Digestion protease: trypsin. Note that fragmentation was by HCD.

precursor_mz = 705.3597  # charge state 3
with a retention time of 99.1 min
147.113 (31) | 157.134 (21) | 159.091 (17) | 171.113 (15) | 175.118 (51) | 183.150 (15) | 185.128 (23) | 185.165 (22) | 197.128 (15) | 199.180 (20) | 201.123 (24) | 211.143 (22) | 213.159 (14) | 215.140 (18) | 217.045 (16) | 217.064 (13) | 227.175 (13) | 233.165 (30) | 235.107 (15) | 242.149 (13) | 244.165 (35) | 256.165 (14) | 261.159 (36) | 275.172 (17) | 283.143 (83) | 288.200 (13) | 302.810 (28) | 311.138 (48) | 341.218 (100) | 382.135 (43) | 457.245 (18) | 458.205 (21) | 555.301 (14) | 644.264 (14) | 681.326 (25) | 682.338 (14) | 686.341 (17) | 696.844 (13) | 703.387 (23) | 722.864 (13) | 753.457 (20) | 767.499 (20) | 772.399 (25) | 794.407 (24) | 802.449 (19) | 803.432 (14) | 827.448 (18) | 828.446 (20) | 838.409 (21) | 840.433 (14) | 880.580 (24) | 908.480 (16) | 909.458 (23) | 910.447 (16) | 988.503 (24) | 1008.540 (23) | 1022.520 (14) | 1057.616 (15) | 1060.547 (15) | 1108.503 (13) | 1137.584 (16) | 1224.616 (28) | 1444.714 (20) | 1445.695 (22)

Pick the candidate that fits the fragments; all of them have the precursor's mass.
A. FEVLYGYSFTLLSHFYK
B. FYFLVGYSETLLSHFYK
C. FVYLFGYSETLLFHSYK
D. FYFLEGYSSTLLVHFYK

Option B. Per candidate, the matched b and y ions number 5 for A, 12 for B, 8 for C and 5 for D.

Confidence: 99%
Ion assignments: 147.11: y1; 283.14: a2; 311.14: b2; 457.25: y3; 458.21: b3; 681.33: y5; 722.86: y12++; 772.40: y13++; 794.41: y6; 1008.54: y8; 1137.58: y9; 1224.62: y10; 1444.71: y12